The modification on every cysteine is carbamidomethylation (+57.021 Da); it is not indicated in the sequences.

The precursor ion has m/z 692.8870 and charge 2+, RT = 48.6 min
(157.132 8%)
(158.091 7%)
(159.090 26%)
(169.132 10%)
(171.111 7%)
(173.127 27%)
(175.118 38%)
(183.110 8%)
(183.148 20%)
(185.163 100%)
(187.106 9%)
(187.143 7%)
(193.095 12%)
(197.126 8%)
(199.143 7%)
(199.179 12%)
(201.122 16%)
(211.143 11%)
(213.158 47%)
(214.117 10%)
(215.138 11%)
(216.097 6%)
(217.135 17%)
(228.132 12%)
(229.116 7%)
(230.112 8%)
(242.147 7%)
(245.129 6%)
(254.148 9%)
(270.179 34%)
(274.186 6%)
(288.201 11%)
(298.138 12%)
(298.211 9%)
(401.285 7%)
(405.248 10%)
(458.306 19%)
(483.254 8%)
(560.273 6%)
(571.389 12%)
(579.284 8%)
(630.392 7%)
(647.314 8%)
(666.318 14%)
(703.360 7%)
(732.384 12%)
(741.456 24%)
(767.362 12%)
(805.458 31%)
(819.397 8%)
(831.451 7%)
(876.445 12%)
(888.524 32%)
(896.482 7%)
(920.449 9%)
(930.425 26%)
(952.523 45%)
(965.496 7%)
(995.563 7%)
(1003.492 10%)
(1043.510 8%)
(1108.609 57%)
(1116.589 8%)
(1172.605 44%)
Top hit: VLGYFSM[+15.9949]IGLLR
Confidence in the match: almost certain
Chemical formula: C65H105N15O16S
Mass error: +0.7 ppm
Bond coverage: 9 of 11
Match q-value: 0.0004
Protein match: Eukaryotic translation initiation factor 3 subunit L (LOC104230924, A0A1U7X6P0)
Residues: 225-236
Precursor neutral mass: 1383.759 Da
Stretches of unproven order: V1-L2, S6-M7
Fragment annotation: 158.091 = y1-17; 175.118 = y1; 185.163 = a2; 213.158 = b2; 270.179 = b3; 288.201 = y2; 401.285 = y3; 458.306 = y4; 571.389 = y5; 741.456 = y7-64; 805.458 = y7; 888.524 = y8-64; 952.523 = y8; 1108.609 = y10-64; 1172.605 = y10

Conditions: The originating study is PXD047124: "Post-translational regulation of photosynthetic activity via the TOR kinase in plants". The sample was taken from Nicotiana benthamiana. Recorded for this sample: material: leaf; treatment: biotin labelling; time: 2 h; extract: streptavidin enrichment of biotinylated proteins. The enzyme used for digestion was trypsin. How were the spectra acquired? On Q Exactive, using HCD.